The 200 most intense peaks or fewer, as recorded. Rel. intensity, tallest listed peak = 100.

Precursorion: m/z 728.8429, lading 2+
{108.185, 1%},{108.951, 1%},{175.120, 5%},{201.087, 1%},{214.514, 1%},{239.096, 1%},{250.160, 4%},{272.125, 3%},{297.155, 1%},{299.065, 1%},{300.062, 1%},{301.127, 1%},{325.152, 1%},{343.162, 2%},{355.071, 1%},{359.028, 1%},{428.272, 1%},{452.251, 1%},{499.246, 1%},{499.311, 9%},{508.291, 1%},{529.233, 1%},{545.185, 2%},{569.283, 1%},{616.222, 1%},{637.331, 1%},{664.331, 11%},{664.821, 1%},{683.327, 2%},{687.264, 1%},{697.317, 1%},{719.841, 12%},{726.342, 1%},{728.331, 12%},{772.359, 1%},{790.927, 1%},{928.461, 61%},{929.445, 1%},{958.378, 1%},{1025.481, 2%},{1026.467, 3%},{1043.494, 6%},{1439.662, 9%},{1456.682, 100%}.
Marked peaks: 175.120 y_1, 201.087 b_2, 272.125 b_3, 325.152 b_4-H2O, 343.162 b_4, 428.272 y_3, 499.311 y_4, 719.841 precursor-H2O(2+), 928.461 y_8, 958.378 b_10, 1025.481 y_9-H2O, 1026.467 y_9-NH3, 1043.494 y_9, 1456.682 precursor
Ranking: {"EAAAAN[Deamidated]GQEDAPRR": "95%"}
PTMs: deamidation on N6 | Precursor error: +0.7 ppm | Bonds covered: 8 of 13 | Protein match: RNA chaperone ProQ (proQ, A0ABD0BR87) | Location: 123-136 | Species: Enterobacter cloacae | Precursor neutral mass: 1455.671 Da

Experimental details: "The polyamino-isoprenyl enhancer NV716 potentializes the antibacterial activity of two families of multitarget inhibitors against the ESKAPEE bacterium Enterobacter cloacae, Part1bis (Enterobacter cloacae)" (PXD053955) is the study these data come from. The sample derives from Enterobacter cloacae. Sample details: strain: ATCC 23355; material: cell lysate; extract: streptavidin enrichment of click-labelled proteins. Digestion of the proteins employed trypsin. Instrument of acquisition: Q Exactive Plus. Where isotope peaks gave a fragment's charge, it was converted to its singly charged m/z.